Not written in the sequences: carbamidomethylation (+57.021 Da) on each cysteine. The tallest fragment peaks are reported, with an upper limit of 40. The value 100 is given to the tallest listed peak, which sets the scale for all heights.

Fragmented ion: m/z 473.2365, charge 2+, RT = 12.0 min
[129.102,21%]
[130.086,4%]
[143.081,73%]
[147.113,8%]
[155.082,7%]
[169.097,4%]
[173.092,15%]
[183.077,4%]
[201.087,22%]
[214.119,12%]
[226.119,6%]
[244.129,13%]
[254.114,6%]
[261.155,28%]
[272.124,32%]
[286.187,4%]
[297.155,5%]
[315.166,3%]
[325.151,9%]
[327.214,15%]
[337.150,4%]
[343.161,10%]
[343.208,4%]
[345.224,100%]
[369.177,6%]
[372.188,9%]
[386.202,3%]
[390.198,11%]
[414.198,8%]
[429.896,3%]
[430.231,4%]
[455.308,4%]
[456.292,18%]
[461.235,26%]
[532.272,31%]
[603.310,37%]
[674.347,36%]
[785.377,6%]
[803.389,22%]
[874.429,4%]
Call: AAEAAAAENK [0.99]
Elemental formula: C38H64N12O16
Calculated mass: 944.4563 Da
Precursor mass error: +2.2 ppm
Intensity explained: 71%
Bond coverage: 9 of 9
Protein match: BRCA2-interacting transcriptional repressor EMSY (LOC113493186, A0A7E5VEX5)
Matched peaks: b2+ (143.081); y6+ (603.310); y7+ (674.347); b3+ (272.124); y5+ (532.272); y2+ (261.155); y4+ (461.235); y8+ (803.389); int(AE) (201.087); y1-H2O+ (129.102); int(AE-CO) (173.092); a3+ (244.129); int(AAA) (214.119); y3+ (390.198); b4+ (343.161); y3-H2O+ (372.188); b4-H2O+ (325.151); y1+ (147.113); b5+ (414.198); y8-H2O+ (785.377); b3-H2O+ (254.114); y1-NH3+ (130.086); y9+ (874.429); int(AE-H2O) (183.077); a4+ (315.166); a5+ (386.202)

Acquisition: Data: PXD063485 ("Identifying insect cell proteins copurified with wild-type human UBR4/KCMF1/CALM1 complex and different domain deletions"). The sample under study is from Trichoplusia ni. The sample: strain: High Five cells; material: purified recombinant human UBR4/KCMF1/CALM1 complex with copurified insect proteins; extract: HisTrap affinity and size-exclusion purification. The proteins were cleaved with trypsin. Note that the data were acquired on Orbitrap Exploris 480 with HCD fragmentation.